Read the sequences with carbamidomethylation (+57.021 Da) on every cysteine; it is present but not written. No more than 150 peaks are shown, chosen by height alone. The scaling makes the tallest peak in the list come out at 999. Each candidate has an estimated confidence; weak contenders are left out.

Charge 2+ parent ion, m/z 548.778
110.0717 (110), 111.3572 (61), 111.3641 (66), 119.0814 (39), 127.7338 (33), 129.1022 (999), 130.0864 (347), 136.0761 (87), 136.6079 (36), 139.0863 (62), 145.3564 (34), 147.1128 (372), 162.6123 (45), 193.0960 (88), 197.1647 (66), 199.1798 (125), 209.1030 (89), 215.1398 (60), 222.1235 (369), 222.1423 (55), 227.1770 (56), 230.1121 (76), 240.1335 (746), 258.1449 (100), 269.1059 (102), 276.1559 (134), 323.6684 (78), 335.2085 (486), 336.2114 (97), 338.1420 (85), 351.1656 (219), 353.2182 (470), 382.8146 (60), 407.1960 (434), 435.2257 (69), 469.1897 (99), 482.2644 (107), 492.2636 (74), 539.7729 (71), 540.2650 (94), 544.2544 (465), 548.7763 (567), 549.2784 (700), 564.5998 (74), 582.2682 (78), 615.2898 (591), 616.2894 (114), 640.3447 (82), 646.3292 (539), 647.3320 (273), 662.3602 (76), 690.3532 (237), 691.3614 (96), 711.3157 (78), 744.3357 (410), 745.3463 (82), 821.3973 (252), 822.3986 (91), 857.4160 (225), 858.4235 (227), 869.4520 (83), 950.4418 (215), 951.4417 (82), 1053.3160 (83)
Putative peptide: [Gln->pyro-Glu]-QKLEAHMEK
Confidence: confident
Lower-ranked matches: none
Modified residues: cyclisation to pyroglutamate on the N-terminus
Theoretical neutral mass: 1095.5383 Da
Bond coverage: 7 of 8
Protein: Protein Hook homolog 1 (HOOK1, Q9UJC3)
Taxon: Homo sapiens
Neutral mass: 1095.541 Da
Order not shown by the fragments: Q1-K2
Peaks accounted for: 110.0717 immonium H; 129.1022 y1-H2O; 130.0864 y1-NH3; 147.1128 y1; 209.1030 int AH; 222.1235 b2-H2O; 240.1335 b2; 258.1449 y2-H2O; 269.1059 int HM; 276.1559 y2; 335.2085 b3-H2O; 336.2114 b3-H2O isotope; 353.2182 b3; 407.1960 y3; 469.1897 int EAHM; 482.2644 b4; 539.7729 prec-H2O^2+; 540.2650 prec-NH3^2+; 544.2544 y4; 548.7763 prec^2+; 549.2784 prec^2+ isotope; 615.2898 y5; 616.2894 y5 isotope; 662.3602 a6; 690.3532 b6; 691.3614 b6 isotope; 744.3357 y6; 821.3973 b7; 822.3986 b7 isotope; 857.4160 y7; 858.4235 y7 isotope; 950.4418 b8; 951.4417 b8 isotope

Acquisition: Taxonomy: Homo sapiens. Protease: trypsin. Fragment ions were generated by HCD.